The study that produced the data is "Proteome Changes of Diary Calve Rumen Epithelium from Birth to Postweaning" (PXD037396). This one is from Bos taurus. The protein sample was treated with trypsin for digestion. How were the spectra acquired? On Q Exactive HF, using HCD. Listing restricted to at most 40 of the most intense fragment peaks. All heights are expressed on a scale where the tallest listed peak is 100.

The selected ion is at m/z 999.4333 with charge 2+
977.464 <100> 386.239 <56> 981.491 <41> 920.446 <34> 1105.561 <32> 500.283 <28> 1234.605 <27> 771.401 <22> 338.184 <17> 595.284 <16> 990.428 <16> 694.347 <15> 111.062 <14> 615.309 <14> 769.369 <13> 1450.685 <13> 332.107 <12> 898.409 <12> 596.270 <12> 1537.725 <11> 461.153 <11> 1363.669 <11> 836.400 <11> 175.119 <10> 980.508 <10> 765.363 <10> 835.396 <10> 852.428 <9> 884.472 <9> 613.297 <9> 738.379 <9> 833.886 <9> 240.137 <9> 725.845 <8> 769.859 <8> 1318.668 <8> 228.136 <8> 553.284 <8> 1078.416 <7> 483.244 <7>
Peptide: SN(deam)EESSEEKGPEVQEYR, probability 0.98
Mods: deamidation on N2 | Chemical formula: C81H124N22O37 | Calculated monoisotopic mass: 1996.8498 Da | Mass error: +1.1 ppm | Intensity explained: 57% | Protein: 14-3-3 protein sigma (SFN, Q0VC36) | Taxon: Bos taurus | Neutral mass: 1996.852 Da | Order taken from the database: S1-N2, P11-E12, Q14-E15
Ions assigned: 175.119 is y1; 228.136 is internal VQ; 332.107 is b3; 338.184 is y2; 461.153 is b4; 553.284 is y9++; 595.284 is y4; 694.347 is y5; 725.845 is y12++; 769.369 is y13++; 833.886 is y14++; 898.409 is y15++; 920.446 is y7; 977.464 is y8; 990.428 is precursor-H2O++; 1078.416 is b10; 1105.561 is y9; 1234.605 is y10; 1363.669 is y11; 1450.685 is y12; 1537.725 is y13